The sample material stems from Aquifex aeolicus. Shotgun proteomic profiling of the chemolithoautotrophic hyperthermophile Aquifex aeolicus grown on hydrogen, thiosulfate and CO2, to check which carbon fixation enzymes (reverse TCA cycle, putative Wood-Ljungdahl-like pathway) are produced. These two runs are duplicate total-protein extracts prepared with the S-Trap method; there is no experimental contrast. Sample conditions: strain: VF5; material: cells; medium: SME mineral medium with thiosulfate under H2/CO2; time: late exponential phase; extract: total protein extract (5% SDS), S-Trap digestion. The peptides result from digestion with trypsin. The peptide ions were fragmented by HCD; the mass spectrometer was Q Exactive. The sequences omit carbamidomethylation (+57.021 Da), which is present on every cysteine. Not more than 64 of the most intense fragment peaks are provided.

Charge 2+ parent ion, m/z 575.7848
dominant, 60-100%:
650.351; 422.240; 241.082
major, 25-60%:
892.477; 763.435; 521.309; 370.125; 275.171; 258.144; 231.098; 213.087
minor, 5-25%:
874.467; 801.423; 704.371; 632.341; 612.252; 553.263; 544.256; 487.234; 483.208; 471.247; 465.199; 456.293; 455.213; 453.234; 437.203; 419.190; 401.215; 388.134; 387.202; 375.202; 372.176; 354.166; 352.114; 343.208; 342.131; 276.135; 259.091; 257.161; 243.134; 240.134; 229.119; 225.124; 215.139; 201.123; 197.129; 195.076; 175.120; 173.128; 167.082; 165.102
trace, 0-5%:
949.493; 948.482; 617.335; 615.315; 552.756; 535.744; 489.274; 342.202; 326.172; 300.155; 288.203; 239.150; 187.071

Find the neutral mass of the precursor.
That works out to 1149.555 Da: (m/z − 1.00728) × 2.

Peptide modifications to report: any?
No.

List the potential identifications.
EEEIEVFQK (confidence 99%)

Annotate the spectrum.
275.17 y2 +QK, 422.24 y3 +F, 521.31 y4 +V, 650.35 y5 +E, 763.44 y6 +I, 892.48 y7 +E, 259.09 b2 +EE, 388.13 b3 +E, 257.16 y2-H2O, 258.14 y2-NH3, 632.34 y5-H2O, 874.47 y7-H2O, 241.08 b2-H2O, 370.13 b3-H2O, 483.21 b4-H2O, 612.25 b5-H2O, 231.10 a2, 201.12 int. EV-CO, 215.14 int. EI-CO, 225.12 int. EI-H2O, 229.12 int. EV, 243.13 int. EI, 276.14 int. FQ, 342.20 int. IEV, 354.17 int. EEI-H2O, 372.18 int. EEI, 375.20 int. VFQ, 471.25 int. EIEV, 489.27 int. IEVF

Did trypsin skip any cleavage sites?
Missed sites: 0.

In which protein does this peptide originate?
Glutamyl-tRNA(Gln) amidotransferase subunit C (gatC, O67904), residues 20 to 28.

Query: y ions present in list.
y2, y3, y4, y5, y6 and y7.